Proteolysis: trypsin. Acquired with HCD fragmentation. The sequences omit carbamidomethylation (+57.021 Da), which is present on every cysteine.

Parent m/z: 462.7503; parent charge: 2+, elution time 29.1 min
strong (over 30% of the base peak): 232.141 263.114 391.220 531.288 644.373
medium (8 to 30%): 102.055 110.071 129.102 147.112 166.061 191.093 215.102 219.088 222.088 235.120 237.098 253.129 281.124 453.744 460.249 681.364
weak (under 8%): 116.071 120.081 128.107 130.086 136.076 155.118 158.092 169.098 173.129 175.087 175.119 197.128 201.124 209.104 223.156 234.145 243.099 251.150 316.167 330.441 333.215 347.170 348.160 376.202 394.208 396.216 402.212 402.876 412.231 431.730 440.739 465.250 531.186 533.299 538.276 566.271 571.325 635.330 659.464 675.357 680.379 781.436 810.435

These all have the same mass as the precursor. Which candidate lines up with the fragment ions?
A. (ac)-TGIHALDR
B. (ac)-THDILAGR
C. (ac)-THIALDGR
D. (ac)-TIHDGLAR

The answer is C. Compare the matched b and y ions: 3 for A, 6 for B, 11 for C and 5 for D.

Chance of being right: 0.99
Matched peaks: 110.07 = imm H; 116.07 = a1; 158.09 = y1-NH3; 175.12 = y1; 223.16 = internal HI-CO; 232.14 = y2; 251.15 = internal HI; 253.13 = a2; 263.11 = b2-H2O; 281.12 = b2; 347.17 = y3; 376.20 = b3-H2O; 391.22 = y7²⁺; 394.21 = b3; 453.74 = prec-H2O²⁺; 460.25 = y4; 465.25 = b4; 531.29 = y5; 644.37 = y6; 781.44 = y7